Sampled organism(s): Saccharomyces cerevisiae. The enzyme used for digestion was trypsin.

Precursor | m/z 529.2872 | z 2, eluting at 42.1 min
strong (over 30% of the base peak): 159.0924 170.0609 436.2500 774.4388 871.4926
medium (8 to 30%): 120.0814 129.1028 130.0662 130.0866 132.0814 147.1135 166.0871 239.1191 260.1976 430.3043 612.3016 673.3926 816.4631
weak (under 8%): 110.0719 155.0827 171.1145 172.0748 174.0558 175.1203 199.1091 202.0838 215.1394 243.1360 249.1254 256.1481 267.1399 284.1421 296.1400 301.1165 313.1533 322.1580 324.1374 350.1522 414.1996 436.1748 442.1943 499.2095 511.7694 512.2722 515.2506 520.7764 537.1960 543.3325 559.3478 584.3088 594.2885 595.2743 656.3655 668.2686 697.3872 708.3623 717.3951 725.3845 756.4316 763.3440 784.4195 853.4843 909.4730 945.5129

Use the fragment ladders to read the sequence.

The 2+ precursor ion, m/z 529.2872, has neutral mass 1056.560 Da.

Reading the y ions from the C-terminus, with water plus a proton (19.018) as the start:
y1 147.1135: +128.0957 = K
y2 260.1976: +113.0841 = L/I
y4 430.3043: +170.1067 = perhaps A + V, or G + L/I (order unknown)
y5 559.3478: +129.0435 = E
y6 673.3926: +114.0448 = N
y7 774.4388: +101.0462 = T
y8 871.4926: +97.0538 = P
Last y ion to whole peptide (MH+): 186.07 = W

These singly charged ions give only part of the sequence: WPTNE<170.1067>LK. Leu and Ile weigh the same, so both are written L.

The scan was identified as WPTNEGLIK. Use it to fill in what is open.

The gap of 170.1067 is GL, calculated 170.106.
The whole peptide comes to 1056.560 Da, against 1056.560 measured.

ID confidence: 99%
Assigned peaks: 147.1135: y1 +K, 260.1976: y2 +I, 430.3043: y4 +GL, 559.3478: y5 +E, 673.3926: y6 +N, 774.4388: y7 +T, 871.4926: y8 +P, 436.2500: y8^2, 284.1421: b2 +WP, 129.1028: y1-H2O, 130.0866: y1-NH3, 656.3655: y6-NH3, 756.4316: y7-H2O, 853.4843: y8-H2O, 668.2686: b6-NH3, 256.1481: a2, 520.7764: prec-NH3^2, 171.1145: int. GL, 199.1091: int. PT, 301.1165: int. NEG, 313.1533: int. PTN, 414.1996: int. NEGL, 442.1943: int. PTNE, 612.3016: int. PTNEGL, 159.0924: Imm-W